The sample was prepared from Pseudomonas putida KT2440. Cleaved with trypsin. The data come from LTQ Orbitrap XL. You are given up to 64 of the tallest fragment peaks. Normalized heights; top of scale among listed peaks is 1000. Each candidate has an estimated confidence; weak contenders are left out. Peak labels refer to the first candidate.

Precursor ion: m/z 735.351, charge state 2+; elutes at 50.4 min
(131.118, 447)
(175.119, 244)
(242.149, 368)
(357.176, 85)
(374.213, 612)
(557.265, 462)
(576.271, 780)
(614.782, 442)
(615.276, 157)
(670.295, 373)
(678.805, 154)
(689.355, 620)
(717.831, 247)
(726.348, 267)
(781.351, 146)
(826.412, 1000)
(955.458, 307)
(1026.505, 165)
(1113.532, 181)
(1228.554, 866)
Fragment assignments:
y1: 175.12
b2: 242.15
b3: 357.18
y3: 374.21
y10(2+): 557.27
y5: 576.27
y11(2+): 614.78
y12-NH3(2+): 670.30
y12(2+): 678.81
y6: 689.36
precursor-H2O(2+): 726.35
b7: 781.35
y7: 826.41
y8: 955.46
y9: 1026.51
y10: 1113.53
y11: 1228.55
Call: LQDSAEHLSDQAR (secure)
Mods: none | Explained intensity: 89% | Source protein: Aerotaxis receptor (PP_2111, Q88L25) | Organism: Pseudomonas putida